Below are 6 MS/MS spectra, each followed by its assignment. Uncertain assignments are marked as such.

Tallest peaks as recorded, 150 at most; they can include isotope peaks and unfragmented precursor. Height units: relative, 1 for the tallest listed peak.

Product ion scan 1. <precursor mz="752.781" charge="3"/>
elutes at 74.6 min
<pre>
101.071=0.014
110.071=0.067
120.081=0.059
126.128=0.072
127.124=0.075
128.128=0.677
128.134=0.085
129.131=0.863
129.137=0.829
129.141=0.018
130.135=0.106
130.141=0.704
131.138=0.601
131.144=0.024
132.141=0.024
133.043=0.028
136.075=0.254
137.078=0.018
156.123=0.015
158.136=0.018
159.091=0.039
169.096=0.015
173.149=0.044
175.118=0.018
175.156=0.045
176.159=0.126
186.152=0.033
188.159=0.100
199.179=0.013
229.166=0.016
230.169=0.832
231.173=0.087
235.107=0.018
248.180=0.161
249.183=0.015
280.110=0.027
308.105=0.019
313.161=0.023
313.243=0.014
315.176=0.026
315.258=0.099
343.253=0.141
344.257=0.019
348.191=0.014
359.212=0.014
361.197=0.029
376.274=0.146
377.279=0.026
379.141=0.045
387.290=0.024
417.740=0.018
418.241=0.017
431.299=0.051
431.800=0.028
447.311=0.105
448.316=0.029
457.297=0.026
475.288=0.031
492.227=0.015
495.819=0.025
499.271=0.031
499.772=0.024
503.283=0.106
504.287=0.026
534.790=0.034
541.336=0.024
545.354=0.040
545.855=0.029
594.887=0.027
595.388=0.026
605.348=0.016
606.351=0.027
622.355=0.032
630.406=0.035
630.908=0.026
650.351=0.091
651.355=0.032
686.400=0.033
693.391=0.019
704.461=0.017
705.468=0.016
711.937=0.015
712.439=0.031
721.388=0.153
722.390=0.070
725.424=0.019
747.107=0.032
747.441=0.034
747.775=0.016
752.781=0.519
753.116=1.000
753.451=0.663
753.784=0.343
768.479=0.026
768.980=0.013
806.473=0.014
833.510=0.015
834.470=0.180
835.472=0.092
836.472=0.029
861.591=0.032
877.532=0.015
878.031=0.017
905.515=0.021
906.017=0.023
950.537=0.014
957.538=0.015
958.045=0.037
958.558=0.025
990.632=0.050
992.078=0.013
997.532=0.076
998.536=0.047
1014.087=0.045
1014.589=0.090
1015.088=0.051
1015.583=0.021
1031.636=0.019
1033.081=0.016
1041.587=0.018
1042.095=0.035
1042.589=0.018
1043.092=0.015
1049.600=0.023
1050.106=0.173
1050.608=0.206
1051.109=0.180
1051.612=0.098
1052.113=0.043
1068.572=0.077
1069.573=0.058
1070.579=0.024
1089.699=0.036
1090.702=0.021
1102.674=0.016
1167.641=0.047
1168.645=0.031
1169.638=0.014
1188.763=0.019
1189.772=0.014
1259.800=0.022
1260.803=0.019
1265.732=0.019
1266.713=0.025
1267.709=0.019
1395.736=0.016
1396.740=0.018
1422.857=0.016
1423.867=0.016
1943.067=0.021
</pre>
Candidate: [TMT6plex]-LC[Carbamidomethyl]FALYAVVE[Carbamidomethyl]K[TMT6plex]AK[TMT6plex] - 70%
Fragment annotation: 376.274: y1; 447.311: y2; 990.632: y4; 495.819: y4++; 1089.699: y5; 545.354: y5++; 1188.763: y6; 594.887: y6++; 1259.800: y7; 630.406: y7++; 1422.857: y8; 711.937: y8++; 768.479: y9++; 877.532: y11++; 957.538: y12++; 343.253: b1; 503.283: b2; 650.351: b3; 721.388: b4; 834.470: b5; 997.532: b6; 1068.572: b7; 1167.641: b8; 1266.713: b9; 905.515: b11++; 315.258: a1; 475.288: a2; 622.355: a3; 693.391: a4; 806.473: a5; 747.107: parent-NH3+++; 752.781: parent+++; 235.107: internal-YA; 280.110: internal-C[Carbamidomethyl]F-CO; 308.105: internal-C[Carbamidomethyl]F; 348.191: internal-ALY; 379.141: internal-C[Carbamidomethyl]FA; 492.227: internal-C[Carbamidomethyl]FAL; 120.081: Imm-F; 133.043: Imm-C(cam); 136.075: Imm-Y; 230.169: intact tag; 126.128: reporter ion; 127.124: reporter ion; 128.128: reporter ion; 128.134: reporter ion; 129.131: reporter ion; 129.137: reporter ion; 129.141: reporter ion; 130.135: reporter ion; 130.141: reporter ion; 131.138: reporter ion; 131.144: reporter ion; 132.141: reporter ion M+1; 137.078: Imm-Y M+1; 231.173: intact tag M+1; 344.257: b1 M+1; 377.279: y1 M+1; 448.316: y2 M+1; 504.287: b2 M+1; 545.855: y5++ M+1; 595.388: y6++ M+1; 630.908: y7++ M+1; 651.355: b3 M+1; 722.390: b4 M+1; 747.441: parent-NH3+++ M+1; 747.775: parent-NH3+++ M+2; 753.116: parent+++ M+1; 753.451: parent+++ M+2; 753.784: parent+++ M+3; 768.980: y9++ M+1; 835.472: b5 M+1; 836.472: b5 M+2; 878.031: y11++ M+1; 906.017: b11++ M+1; 998.536: b6 M+1; 1069.573: b7 M+1; 1070.579: b7 M+2; 1090.702: y5 M+1; 1168.645: b8 M+1; 1189.772: y6 M+1; 1260.803: y7 M+1; 1267.709: b9 M+1; 1423.867: y8 M+1

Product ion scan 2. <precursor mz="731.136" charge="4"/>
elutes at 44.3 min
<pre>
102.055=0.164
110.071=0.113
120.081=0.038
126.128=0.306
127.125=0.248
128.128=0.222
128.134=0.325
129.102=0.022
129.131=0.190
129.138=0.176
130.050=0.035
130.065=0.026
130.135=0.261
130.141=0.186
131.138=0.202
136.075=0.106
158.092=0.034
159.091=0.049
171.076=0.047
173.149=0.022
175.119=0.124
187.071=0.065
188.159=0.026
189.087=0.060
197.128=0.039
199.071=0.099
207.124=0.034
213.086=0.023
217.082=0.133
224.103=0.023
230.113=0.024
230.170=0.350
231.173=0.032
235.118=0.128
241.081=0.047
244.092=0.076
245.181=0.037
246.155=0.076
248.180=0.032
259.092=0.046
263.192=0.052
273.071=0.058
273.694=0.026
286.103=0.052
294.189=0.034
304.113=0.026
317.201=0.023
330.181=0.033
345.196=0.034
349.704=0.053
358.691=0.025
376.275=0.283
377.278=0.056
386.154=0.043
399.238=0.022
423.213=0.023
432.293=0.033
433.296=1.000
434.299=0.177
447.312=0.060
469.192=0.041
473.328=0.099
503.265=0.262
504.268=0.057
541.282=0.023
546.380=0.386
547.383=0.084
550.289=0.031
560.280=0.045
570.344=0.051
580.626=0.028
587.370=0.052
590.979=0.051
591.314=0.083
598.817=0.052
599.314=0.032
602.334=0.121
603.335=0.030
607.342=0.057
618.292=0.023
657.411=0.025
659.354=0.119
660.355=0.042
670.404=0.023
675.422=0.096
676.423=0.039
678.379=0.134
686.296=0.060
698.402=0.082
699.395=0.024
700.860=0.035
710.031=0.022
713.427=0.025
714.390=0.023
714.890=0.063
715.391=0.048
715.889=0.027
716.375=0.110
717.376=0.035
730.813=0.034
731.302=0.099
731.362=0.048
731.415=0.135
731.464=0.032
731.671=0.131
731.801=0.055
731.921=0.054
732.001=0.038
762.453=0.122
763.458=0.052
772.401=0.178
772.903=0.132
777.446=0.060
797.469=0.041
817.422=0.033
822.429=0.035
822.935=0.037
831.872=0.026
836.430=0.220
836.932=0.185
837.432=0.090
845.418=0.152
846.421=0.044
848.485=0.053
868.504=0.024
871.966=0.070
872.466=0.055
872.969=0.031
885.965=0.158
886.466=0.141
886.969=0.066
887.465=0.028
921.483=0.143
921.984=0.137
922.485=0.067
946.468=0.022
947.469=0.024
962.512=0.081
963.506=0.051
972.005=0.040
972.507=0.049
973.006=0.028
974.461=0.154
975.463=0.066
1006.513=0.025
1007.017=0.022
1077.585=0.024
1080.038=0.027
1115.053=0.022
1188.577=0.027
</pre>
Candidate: [TMT6plex]-SADVGGEEPK[TMT6plex]DQVATSESELGK[TMT6plex] with an M+1 precursor - 99%
Modifications: a TMT 6/10/11-plex tag on the N-terminus, a TMT 6/10/11-plex tag on K10 and a TMT 6/10/11-plex tag on K22
Formula: C115[13C]12H209N28[15N]3O46
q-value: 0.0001
Fragment annotation: 376.275: y1; 433.296: y2; 546.380: y3; 273.694: y3++; 675.422: y4; 762.453: y5; 317.201: b1; 503.265: b3; 602.334: b4; 659.354: b5; 716.375: b6; 845.418: b7; 974.461: b8; 714.890: b10++; 772.401: b11++; 836.430: b12++; 885.965: b13++; 921.483: b14++; 972.005: b15++; 1080.038: b17++; 657.411: y4-H2O; 1006.513: b16-H2O++; 1115.053: b18-NH3++; 817.422: a7; 946.468: a8; 171.076: internal-TS-H2O; 187.071: internal-AD; 189.087: internal-TS; 199.071: internal-SE-H2O; 217.082: internal-SE; 241.081: internal-EE-H2O; 244.092: internal-DQ; 259.092: internal-EE; 286.103: internal-SES-H2O; 304.113: internal-SES; 570.344: internal-PK[TMT6plex]D; 698.402: internal-PK[TMT6plex]DQ; 797.469: internal-PK[TMT6plex]DQV; 868.504: internal-PK[TMT6plex]DQVA; 102.055: Imm-E; 230.170: intact tag; 126.128: reporter ion; 127.125: reporter ion; 128.128: reporter ion; 128.134: reporter ion; 129.131: reporter ion; 129.138: reporter ion; 130.135: reporter ion; 130.141: reporter ion; 131.138: reporter ion; 231.173: intact tag M+1; 377.278: y1 M+1; 434.299: y2 M+1; 504.268: b3 M+1; 547.383: y3 M+1; 603.335: b4 M+1; 660.355: b5 M+1; 676.423: y4 M+1; 715.391: b10++ M+1; 715.889: b10++ M+2; 717.376: b6 M+1; 763.458: y5 M+1; 772.903: b11++ M+1; 836.932: b12++ M+1; 837.432: b12++ M+2; 846.421: b7 M+1; 886.466: b13++ M+1; 886.969: b13++ M+2; 887.465: b13++ M+3; 921.984: b14++ M+1; 922.485: b14++ M+2; 947.469: a8 M+1; 972.507: b15++ M+1; 973.006: b15++ M+2; 975.463: b8 M+1; 1007.017: b16-H2O++ M+1

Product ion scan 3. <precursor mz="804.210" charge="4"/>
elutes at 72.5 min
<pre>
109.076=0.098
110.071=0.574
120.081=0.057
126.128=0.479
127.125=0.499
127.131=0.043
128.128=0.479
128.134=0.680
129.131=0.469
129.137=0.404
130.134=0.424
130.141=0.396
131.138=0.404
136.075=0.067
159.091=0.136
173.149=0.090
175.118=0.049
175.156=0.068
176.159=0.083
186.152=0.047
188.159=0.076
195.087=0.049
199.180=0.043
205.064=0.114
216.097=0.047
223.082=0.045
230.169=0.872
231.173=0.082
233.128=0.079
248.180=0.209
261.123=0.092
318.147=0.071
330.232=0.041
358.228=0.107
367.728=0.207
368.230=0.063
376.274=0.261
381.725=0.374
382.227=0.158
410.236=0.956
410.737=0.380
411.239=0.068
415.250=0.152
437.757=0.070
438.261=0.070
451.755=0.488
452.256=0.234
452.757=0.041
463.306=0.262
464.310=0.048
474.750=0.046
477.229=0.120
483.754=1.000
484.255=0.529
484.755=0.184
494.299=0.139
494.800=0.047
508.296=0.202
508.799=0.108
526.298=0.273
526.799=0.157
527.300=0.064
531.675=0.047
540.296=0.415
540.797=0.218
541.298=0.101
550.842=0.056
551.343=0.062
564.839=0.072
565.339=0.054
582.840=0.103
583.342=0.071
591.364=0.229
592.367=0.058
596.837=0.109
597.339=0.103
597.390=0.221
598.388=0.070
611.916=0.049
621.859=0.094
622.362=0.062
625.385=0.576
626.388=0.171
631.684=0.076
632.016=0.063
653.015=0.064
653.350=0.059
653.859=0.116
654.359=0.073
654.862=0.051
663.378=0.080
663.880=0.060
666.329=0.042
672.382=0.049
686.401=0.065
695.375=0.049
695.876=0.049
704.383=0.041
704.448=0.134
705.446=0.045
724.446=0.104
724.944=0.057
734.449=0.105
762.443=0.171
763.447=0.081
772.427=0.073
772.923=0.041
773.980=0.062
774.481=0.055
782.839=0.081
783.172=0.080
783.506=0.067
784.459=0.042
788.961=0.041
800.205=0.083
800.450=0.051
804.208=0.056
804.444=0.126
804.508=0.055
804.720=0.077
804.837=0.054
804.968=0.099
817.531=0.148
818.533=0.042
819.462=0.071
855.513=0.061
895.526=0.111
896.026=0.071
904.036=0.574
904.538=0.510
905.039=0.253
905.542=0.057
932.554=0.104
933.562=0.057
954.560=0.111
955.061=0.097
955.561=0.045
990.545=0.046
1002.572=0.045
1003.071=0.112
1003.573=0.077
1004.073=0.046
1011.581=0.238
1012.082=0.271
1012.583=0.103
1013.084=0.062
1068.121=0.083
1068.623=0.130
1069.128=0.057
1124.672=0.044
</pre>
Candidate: [TMT6plex]-QGPLHGM[Oxidation]LINTPYVTK[TMT6plex]D[Carbamidomethyl]LLQSK[TMT6plex] - 70%
Fragment annotation: 376.274: y1; 463.306: y2; 591.364: y3; 704.448: y4; 817.531: y5; 724.446: y8++; 773.980: y9++; 855.513: y10++; 904.036: y11++; 954.560: y12++; 1011.581: y13++; 1068.121: y14++; 1124.672: y15++; 358.228: b1; 415.250: b2; 625.385: b4; 762.443: b5; 381.725: b5++; 819.462: b6; 410.236: b6++; 483.754: b7++; 540.296: b8++; 596.837: b9++; 653.859: b10++; 704.383: b11++; 895.526: y11-NH3++; 1002.572: y13-H2O++; 1003.071: y13-NH3++; 474.750: b7-H2O++; 695.375: b11-H2O++; 330.232: a1; 597.390: a4; 734.449: a5; 804.208: parent++++; 195.087: internal-HG; 205.064: internal-GM[Oxidation]; 216.097: internal-NT; 233.128: internal-PY-CO; 261.123: internal-PY; 318.147: internal-GM[Oxidation]L; 990.545: internal-PYVTK[TMT6plex]D[Carbamidomethyl]; 110.071: Imm-H; 136.075: Imm-Y; 230.169: intact tag; 126.128: reporter ion; 127.125: reporter ion; 127.131: reporter ion; 128.128: reporter ion; 128.134: reporter ion; 129.131: reporter ion; 129.137: reporter ion; 130.134: reporter ion; 130.141: reporter ion; 131.138: reporter ion; 231.173: intact tag M+1; 382.227: b5++ M+1; 410.737: b6++ M+1; 411.239: b6++ M+2; 464.310: y2 M+1; 484.255: b7++ M+1; 484.755: b7++ M+2; 540.797: b8++ M+1; 541.298: b8++ M+2; 592.367: y3 M+1; 597.339: b9++ M+1; 626.388: b4 M+1; 654.359: b10++ M+1; 654.862: b10++ M+2; 695.876: b11-H2O++ M+1; 705.446: y4 M+1; 724.944: y8++ M+1; 763.447: b5 M+1; 774.481: y9++ M+1; 818.533: y5 M+1; 896.026: y11-NH3++ M+1; 904.538: y11++ M+1; 905.039: y11++ M+2; 905.542: y11++ M+3; 955.061: y12++ M+1; 955.561: y12++ M+2; 1003.573: y13-NH3++ M+1; 1004.073: y13-NH3++ M+2; 1012.082: y13++ M+1; 1012.583: y13++ M+2; 1013.084: y13++ M+3; 1068.623: y14++ M+1; 1069.128: y14++ M+2

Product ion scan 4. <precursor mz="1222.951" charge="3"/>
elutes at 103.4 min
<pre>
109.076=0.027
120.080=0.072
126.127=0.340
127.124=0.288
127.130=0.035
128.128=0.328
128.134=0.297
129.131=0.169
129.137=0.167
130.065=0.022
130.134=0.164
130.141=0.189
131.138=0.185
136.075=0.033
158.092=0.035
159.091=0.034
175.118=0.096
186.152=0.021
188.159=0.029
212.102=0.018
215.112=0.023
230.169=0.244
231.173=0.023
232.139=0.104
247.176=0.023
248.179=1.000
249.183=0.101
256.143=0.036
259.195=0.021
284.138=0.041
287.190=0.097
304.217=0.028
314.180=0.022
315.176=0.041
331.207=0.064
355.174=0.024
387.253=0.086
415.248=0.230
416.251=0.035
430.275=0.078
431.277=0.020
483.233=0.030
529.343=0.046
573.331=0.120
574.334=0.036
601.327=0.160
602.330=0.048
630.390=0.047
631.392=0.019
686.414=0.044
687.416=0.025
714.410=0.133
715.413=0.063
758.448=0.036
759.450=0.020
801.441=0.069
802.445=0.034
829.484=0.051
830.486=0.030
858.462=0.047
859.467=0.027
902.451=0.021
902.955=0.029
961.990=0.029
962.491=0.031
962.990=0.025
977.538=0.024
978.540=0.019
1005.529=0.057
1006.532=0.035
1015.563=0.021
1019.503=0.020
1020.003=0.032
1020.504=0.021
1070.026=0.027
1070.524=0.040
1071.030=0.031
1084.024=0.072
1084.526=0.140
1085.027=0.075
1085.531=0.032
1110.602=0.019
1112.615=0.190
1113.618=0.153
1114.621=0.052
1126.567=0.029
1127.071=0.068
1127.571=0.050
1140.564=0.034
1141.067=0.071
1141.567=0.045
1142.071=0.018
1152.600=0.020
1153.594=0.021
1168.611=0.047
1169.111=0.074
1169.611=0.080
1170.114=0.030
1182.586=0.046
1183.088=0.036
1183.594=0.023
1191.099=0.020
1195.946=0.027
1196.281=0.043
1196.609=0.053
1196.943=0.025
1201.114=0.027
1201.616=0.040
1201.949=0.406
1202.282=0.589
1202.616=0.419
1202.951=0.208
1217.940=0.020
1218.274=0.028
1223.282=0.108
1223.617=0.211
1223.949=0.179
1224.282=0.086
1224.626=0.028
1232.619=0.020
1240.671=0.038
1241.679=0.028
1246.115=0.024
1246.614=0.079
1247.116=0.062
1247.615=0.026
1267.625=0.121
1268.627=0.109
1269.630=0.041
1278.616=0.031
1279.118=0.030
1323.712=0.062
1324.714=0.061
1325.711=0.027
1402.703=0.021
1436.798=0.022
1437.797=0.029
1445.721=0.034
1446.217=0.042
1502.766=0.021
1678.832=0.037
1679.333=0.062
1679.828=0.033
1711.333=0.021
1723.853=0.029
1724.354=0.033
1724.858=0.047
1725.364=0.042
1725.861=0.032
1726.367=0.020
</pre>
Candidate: [TMT6plex]-GQWLSGFFDYGSFSEIM[Oxidation]QPWAQTVVVGRAR with an M+2 precursor - 60%; alternatively [TMT6plex]-GQWLSGFFDYGSFSEIM[Oxidation]QPWAQ[Deamidated]TVVVGRAR with an M+1 precursor - 15%; alternatively [TMT6plex]-GQWLSGFFDYGSFSEIMQPW[Oxidation]AQTVVVGRAR with an M+2 precursor - 10%
Fragment annotation (first sequence): 175.118: y1; 287.190: b1; 415.248: b2; 601.327: b3; 714.410: b4; 801.441: b5; 858.462: b6; 1005.529: b7; 1152.600: b8; 1267.625: b9; 158.092: y1-NH3; 259.195: a1; 387.253: a2; 573.331: a3; 686.414: a4; 977.538: a7; 355.174: internal-PWA; 483.233: internal-QPWA; 120.080: Imm-F; 136.075: Imm-Y; 159.091: Imm-W; 230.169: intact tag; 126.127: reporter ion; 127.124: reporter ion; 127.130: reporter ion; 128.128: reporter ion; 128.134: reporter ion; 129.131: reporter ion; 129.137: reporter ion; 130.134: reporter ion; 130.141: reporter ion; 131.138: reporter ion; 231.173: intact tag M+1; 416.251: b2 M+1; 574.334: a3 M+1; 602.330: b3 M+1; 687.416: a4 M+1; 715.413: b4 M+1; 802.445: b5 M+1; 859.467: b6 M+1; 978.540: a7 M+1; 1006.532: b7 M+1; 1153.594: b8 M+1; 1268.627: b9 M+1; 1269.630: b9 M+2

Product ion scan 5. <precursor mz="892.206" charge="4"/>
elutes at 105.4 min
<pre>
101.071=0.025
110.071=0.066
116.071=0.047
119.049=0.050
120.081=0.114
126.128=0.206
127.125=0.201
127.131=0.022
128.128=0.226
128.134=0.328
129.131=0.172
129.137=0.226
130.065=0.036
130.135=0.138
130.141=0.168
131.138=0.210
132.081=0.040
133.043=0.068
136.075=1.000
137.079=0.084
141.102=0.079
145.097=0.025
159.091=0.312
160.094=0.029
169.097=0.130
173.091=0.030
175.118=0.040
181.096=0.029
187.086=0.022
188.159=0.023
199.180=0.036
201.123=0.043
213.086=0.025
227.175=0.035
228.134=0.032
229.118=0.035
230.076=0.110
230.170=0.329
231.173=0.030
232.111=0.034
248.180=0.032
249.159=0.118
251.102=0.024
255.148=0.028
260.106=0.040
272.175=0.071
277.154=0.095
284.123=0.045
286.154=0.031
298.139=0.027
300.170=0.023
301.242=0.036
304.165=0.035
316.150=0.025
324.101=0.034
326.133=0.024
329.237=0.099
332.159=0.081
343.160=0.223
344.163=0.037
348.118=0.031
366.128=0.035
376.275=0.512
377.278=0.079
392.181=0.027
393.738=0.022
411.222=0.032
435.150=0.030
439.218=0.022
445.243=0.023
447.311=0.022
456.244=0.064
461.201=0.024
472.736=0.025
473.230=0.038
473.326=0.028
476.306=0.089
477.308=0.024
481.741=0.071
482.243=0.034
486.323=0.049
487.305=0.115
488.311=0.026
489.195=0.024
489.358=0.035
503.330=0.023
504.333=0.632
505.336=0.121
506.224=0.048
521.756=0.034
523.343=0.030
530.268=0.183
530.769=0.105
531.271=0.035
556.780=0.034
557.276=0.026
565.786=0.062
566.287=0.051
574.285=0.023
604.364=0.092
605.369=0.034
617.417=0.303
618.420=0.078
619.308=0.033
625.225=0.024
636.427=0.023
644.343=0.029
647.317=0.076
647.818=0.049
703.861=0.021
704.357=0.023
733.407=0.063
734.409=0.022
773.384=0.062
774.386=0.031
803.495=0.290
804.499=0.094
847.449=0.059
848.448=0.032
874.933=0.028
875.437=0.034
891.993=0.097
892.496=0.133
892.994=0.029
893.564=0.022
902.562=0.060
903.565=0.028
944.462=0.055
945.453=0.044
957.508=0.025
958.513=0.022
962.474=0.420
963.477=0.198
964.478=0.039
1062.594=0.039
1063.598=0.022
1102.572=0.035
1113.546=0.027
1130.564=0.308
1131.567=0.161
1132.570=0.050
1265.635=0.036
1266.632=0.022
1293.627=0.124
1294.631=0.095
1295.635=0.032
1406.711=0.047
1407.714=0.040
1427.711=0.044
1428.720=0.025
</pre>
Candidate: [TMT6plex]-VFQENDPAYILNDLYISDYC[Carbamidomethyl]VWIQK[TMT6plex] with an M+1 precursor - 98%
Modifications: a TMT 6/10/11-plex tag on the N-terminus, carbamidomethylation on C20 and a TMT 6/10/11-plex tag on K25
Formula: C160[13C]8H248N34[15N]2O47S
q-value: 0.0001
Fragment annotation: 376.275: y1; 504.333: y2; 617.417: y3; 803.495: y4; 902.562: y5; 1062.594: y6; 1427.711: y9; 329.237: b1; 476.306: b2; 604.364: b3; 733.407: b4; 847.449: b5; 962.474: b6; 1130.564: b8; 1293.627: b9; 1406.711: b10; 486.323: y2-H2O; 487.305: y2-NH3; 393.738: y4-NH3++; 944.462: b6-H2O; 945.453: b6-NH3; 1113.546: b8-NH3; 301.242: a1; 1102.572: a8; 1265.635: a9; 141.102: internal-PA-CO; 169.097: internal-PA; 199.180: internal-IL-CO; 201.123: internal-IS; 213.086: internal-DP; 227.175: internal-IL; 228.134: internal-LN; 229.118: internal-DL; 230.076: internal-ND; 232.111: internal-C[Carbamidomethyl]V-CO; 249.159: internal-YI-CO; 260.106: internal-C[Carbamidomethyl]V; 272.175: internal-WI-CO; 277.154: internal-YI; 284.123: internal-DPA; 286.154: internal-VW; 298.139: internal-ISD-H2O; 300.170: internal-WI; 316.150: internal-ISD; 324.101: internal-YC[Carbamidomethyl]; 332.159: internal-PAY; 343.160: internal-LND; 348.118: internal-SDY-H2O; 366.128: internal-SDY; 392.181: internal-DLY; 445.243: internal-PAYI; 456.244: internal-ILND; 506.224: internal-NDLY; 101.071: Imm-Q; 120.081: Imm-F; 133.043: Imm-C(cam); 136.075: Imm-Y; 159.091: Imm-W; 230.170: intact tag; 126.128: reporter ion; 127.125: reporter ion; 127.131: reporter ion; 128.128: reporter ion; 128.134: reporter ion; 129.131: reporter ion; 129.137: reporter ion; 130.135: reporter ion; 130.141: reporter ion; 131.138: reporter ion; 137.079: Imm-Y M+1; 160.094: Imm-W M+1; 231.173: intact tag M+1; 344.163: internal-LND M+1; 377.278: y1 M+1; 477.308: b2 M+1; 488.311: y2-NH3 M+1; 505.336: y2 M+1; 605.369: b3 M+1; 618.420: y3 M+1; 734.409: b4 M+1; 804.499: y4 M+1; 848.448: b5 M+1; 903.565: y5 M+1; 963.477: b6 M+1; 964.478: b6 M+2; 1063.598: y6 M+1; 1131.567: b8 M+1; 1132.570: b8 M+2; 1266.632: a9 M+1; 1294.631: b9 M+1; 1295.635: b9 M+2; 1407.714: b10 M+1; 1428.720: y9 M+1

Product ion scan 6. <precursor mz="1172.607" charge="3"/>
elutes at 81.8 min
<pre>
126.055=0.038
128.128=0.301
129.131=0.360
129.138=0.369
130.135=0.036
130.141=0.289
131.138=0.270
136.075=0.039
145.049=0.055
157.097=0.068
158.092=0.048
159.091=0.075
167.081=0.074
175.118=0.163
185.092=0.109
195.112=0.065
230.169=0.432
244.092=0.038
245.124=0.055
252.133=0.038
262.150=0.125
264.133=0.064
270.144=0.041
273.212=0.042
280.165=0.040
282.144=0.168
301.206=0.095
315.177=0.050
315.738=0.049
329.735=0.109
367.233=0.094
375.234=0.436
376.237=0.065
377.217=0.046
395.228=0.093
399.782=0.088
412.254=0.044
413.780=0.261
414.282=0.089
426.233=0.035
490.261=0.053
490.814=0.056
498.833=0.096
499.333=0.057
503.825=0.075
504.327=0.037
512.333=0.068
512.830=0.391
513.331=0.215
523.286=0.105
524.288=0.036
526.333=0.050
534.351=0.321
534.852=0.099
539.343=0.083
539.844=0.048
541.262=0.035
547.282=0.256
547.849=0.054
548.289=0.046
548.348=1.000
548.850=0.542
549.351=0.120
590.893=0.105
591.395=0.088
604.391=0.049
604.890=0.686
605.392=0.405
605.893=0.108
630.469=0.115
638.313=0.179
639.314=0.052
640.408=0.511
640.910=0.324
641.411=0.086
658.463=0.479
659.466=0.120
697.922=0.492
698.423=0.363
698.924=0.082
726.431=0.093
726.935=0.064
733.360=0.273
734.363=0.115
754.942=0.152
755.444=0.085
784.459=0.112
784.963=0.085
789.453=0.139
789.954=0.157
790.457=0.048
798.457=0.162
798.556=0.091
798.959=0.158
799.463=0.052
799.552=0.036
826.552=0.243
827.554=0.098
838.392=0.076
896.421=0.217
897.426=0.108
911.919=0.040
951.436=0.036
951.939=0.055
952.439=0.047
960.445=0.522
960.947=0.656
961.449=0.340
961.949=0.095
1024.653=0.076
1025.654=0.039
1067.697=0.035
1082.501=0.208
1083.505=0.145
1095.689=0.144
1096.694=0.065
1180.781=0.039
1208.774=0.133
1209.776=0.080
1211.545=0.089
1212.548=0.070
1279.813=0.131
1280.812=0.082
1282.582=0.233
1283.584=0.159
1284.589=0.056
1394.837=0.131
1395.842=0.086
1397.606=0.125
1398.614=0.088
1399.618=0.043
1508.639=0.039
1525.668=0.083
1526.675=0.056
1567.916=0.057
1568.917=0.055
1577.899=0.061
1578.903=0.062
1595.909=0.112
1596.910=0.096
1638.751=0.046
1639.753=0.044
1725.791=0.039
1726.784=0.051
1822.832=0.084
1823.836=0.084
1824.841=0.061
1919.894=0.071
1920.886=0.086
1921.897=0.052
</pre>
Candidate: [TMT6plex]-AK[TMT6plex]PAPTALAN[Deamidated]GGSPPSLQDAEWYWGDISR with an M+1 precursor - 90%
Modifications: a TMT 6/10/11-plex tag on the N-terminus, a TMT 6/10/11-plex tag on K2 and deamidation on N10
Formula: C153[13C]8H242N38[15N]2O48
Fragment annotation: 175.118: y1; 262.150: y2; 375.234: y3; 490.261: y4; 547.282: y5; 733.360: y6; 896.421: y7; 1082.501: y8; 1211.545: y9; 1282.582: y10; 1397.606: y11; 1525.668: y12; 1638.751: y13; 1725.791: y14; 1822.832: y15; 911.919: y15++; 1919.894: y16; 960.445: y16++; 301.206: b1; 658.463: b2; 329.735: b2++; 826.552: b4; 413.780: b4++; 1024.653: b6; 512.830: b6++; 1095.689: b7; 548.348: b7++; 1208.774: b8; 604.890: b8++; 1279.813: b9; 640.408: b9++; 1394.837: b10; 697.922: b10++; 726.431: b11++; 754.942: b12++; 1595.909: b13; 798.457: b13++; 158.092: y1-NH3; 245.124: y2-NH3; 1508.639: y12-NH3; 951.436: y16-H2O++; 951.939: y16-NH3++; 503.825: b6-H2O++; 539.343: b7-H2O++; 1577.899: b13-H2O; 789.453: b13-H2O++; 273.212: a1; 630.469: a2; 798.556: a4; 1067.697: a7; 1180.781: a8; 1567.916: a13; 157.097: internal-SP-CO; 167.081: internal-SP-H2O; 185.092: internal-SP; 195.112: internal-PP; 244.092: internal-QD; 252.133: internal-APT-H2O; 264.133: internal-SPP-H2O; 270.144: internal-APT; 282.144: internal-SPP; 395.228: internal-PPSL; 426.233: internal-PSLQ; 523.286: internal-PPSLQ; 541.262: internal-PSLQD; 638.313: internal-PPSLQD; 136.075: Imm-Y; 159.091: Imm-W; 230.169: intact tag; 128.128: reporter ion; 129.131: reporter ion; 129.138: reporter ion; 130.135: reporter ion; 130.141: reporter ion; 131.138: reporter ion; 376.237: y3 M+1; 414.282: b4++ M+1; 504.327: b6-H2O++ M+1; 513.331: b6++ M+1; 524.288: internal-PPSLQ M+1; 539.844: b7-H2O++ M+1; 548.289: y5 M+1; 548.850: b7++ M+1; 549.351: b7++ M+2; 605.392: b8++ M+1; 605.893: b8++ M+2; 639.314: internal-PPSLQD M+1; 640.910: b9++ M+1; 641.411: b9++ M+2; 659.466: b2 M+1; 698.423: b10++ M+1; 698.924: b10++ M+2; 726.935: b11++ M+1; 734.363: y6 M+1; 755.444: b12++ M+1; 789.954: b13-H2O++ M+1; 790.457: b13-H2O++ M+2; 798.959: b13++ M+1; 799.463: b13++ M+2; 799.552: a4 M+1; 827.554: b4 M+1; 897.426: y7 M+1; 952.439: y16-NH3++ M+1; 960.947: y16++ M+1; 961.449: y16++ M+2; 961.949: y16++ M+3; 1025.654: b6 M+1; 1083.505: y8 M+1; 1096.694: b7 M+1; 1209.776: b8 M+1; 1212.548: y9 M+1; 1280.812: b9 M+1; 1283.584: y10 M+1; 1284.589: y10 M+2; 1395.842: b10 M+1; 1398.614: y11 M+1; 1399.618: y11 M+2; 1526.675: y12 M+1; 1568.917: a13 M+1; 1578.903: b13-H2O M+1; 1596.910: b13 M+1; 1639.753: y13 M+1; 1726.784: y14 M+1; 1823.836: y15 M+1; 1824.841: y15 M+2; 1920.886: y16 M+1; 1921.897: y16 M+2

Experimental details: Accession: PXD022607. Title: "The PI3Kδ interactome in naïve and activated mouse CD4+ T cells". Taxonomy: Mus musculus. The sample: material: CD4+ T cell blasts; extract: streptavidin affinity purification; mixed: p110δ-AviTag vs control pull-down, unstimulated vs TCR-stimulated. The sample was digested using trypsin. Note that the data were acquired on Q Exactive Plus with HCD fragmentation.